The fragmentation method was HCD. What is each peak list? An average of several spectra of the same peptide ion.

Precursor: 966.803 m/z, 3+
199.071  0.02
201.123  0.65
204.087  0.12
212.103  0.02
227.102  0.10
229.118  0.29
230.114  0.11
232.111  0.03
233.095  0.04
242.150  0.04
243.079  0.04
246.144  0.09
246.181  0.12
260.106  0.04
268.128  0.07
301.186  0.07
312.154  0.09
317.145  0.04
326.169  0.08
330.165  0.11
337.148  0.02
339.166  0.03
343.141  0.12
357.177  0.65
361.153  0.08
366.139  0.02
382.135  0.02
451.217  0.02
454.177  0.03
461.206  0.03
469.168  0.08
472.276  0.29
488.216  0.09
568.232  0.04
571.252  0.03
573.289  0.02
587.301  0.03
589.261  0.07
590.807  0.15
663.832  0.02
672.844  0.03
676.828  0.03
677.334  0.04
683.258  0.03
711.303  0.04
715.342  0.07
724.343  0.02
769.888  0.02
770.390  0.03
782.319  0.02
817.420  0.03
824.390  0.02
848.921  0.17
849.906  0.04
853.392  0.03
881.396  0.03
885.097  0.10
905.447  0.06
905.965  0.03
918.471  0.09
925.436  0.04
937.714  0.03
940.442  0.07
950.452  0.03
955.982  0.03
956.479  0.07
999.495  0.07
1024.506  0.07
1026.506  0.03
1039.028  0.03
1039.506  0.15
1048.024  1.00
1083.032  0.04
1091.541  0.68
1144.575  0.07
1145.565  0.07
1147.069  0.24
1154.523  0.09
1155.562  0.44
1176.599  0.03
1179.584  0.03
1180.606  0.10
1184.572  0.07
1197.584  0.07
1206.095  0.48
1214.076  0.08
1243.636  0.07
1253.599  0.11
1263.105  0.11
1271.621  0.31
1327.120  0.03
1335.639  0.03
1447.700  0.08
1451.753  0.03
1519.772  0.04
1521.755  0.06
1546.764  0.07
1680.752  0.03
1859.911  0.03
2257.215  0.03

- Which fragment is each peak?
  a2 = 201.12, int(TQ-H2O) = 212.10, b2 = 229.12, int(TQ) = 230.11, int(QM-CO) = 232.11, int(MT) = 233.10, int(IQ) = 242.15, int(QM) = 260.11, int(TQS) = 317.15, b3-H2O = 339.17, int(QMT-H2O) = 343.14, b3 = 357.18, int(QMT) = 361.15, b4 = 488.22, b5-H2O = 571.25, b5 = 589.26, y11++ = 590.81, y13++ = 676.83, y13++ iso1 = 677.33, y7 = 711.30, y15++ = 769.89, y15++ iso1 = 770.39, y8 = 824.39, y17++ = 848.92, y18++ = 905.45, y9 = 925.44, y19++ = 955.98, y20++ = 999.50, y10 = 1024.51, y21-H2O++ = 1039.03, y21-NH3++ = 1039.51, y21++ = 1048.02, y22-NH3++ = 1083.03, y22++ = 1091.54, y23-NH3++ = 1147.07, y23++ = 1155.56, y11 = 1180.61, b11-H2O = 1184.57, y24-NH3++ = 1197.58, y24++ = 1206.10, y25-NH3++ = 1263.11, y25++ = 1271.62, y26-NH3++ = 1327.12, y26++ = 1335.64, b15 = 1546.76

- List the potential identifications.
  {"DIQMTQSPSTLSASVGDRVTITCSASSR": "99%"}

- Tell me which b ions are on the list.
  b2, b3, b4, b5 and b15.

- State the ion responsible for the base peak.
  m/z 1048.024, ion y21++, the last 21 residues (PSTLSASVGDRVTITCSASSR), charge 2+.